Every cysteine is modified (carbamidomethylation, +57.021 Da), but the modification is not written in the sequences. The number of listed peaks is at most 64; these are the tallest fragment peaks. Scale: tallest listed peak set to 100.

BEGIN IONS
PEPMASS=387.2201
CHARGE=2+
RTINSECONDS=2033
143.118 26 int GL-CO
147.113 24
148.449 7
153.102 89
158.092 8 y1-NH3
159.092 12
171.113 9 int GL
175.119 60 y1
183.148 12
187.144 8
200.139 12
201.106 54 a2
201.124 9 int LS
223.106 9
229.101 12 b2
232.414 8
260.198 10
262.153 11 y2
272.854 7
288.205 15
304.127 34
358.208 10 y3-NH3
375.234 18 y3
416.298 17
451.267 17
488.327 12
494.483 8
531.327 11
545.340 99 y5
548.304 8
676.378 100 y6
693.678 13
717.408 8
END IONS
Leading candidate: PMGLLSR, 99%
Modified residues: none
Molecular formula: C33H60N10O9S
Calculated mass: 772.4265 Da
Error: -1.2 ppm
Matched intensity: 55%
Cleavages seen: 5 of 6
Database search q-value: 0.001
Protein: Sec1 family domain-containing protein 1 (SCFD1, A0AAA9RXC4)
Protein's organism: Bos taurus

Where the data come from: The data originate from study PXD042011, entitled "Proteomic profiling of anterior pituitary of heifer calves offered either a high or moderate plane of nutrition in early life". The sample originates from Bos taurus. The sample: material: anterior pituitary; time: 21 weeks of age. Peptides were generated by digestion with trypsin. Instrument used: Q Exactive HF. Fragmentation used: HCD.